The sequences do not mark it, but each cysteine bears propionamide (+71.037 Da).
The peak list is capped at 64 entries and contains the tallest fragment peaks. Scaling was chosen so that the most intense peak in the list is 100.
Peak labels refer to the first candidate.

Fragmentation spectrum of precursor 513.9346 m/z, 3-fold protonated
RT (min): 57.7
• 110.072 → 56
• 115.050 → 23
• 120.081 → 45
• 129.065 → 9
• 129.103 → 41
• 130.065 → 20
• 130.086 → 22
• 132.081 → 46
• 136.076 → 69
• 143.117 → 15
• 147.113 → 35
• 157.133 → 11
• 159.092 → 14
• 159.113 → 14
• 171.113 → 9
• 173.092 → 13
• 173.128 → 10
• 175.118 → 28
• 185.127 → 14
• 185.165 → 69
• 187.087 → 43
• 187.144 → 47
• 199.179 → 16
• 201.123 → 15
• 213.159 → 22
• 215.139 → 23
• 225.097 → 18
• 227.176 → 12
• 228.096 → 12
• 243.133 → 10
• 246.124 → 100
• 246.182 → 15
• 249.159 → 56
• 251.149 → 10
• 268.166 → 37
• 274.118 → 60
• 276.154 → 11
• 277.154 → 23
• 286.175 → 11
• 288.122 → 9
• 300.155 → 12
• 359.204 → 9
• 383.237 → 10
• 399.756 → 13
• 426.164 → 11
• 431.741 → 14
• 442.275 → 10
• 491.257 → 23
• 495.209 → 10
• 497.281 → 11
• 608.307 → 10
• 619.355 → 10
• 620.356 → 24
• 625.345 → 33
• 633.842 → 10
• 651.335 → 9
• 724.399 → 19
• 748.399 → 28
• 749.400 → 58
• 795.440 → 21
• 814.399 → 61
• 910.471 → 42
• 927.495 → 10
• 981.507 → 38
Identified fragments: Imm-H (110.07); y_1-H2O (129.10); y_1-NH3 (130.09); y_1 (147.11); Imm-W (159.09); a_2 (246.12); y_2 (246.18); int ATL-H2O (268.17); b_2 (274.12); int ATL (286.18); int LAD (300.16); y_3 (383.24); y_9^2 (491.26); y_4 (497.28); y_5-NH3 (608.31); y_5 (625.35); y_12^2 (633.84); y_6 (724.40); y_7 (795.44); y_8 (910.47); y_9 (981.51)
Peptide: SWATLADAVQNHVK
ID confidence: 99%
Modified residues: none; Elemental formula: C68H106N20O21; Monoisotopic mass: 1538.7841 Da; Precursor error: -1.4 ppm; Backbone bonds with an ion: 10 of 13; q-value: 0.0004; Protein match: Thioredoxin reductase 2, mitochondrial (TXNRD2, Q9N2I8); Location: 111-124; Protein's organism: Bos taurus; Measured neutral mass: 1538.782 Da; Order not fixed by the main ion series: S1-W2, A3-L5

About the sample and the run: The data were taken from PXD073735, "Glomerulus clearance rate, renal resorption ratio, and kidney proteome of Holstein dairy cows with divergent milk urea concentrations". organism=Bos taurus. Experimental condition: strain: German Holstein; material: kidney cortex and medulla; medium: total mixed ration, 15% crude protein. Protease: trypsin. The spectra were recorded on Q Exactive HF.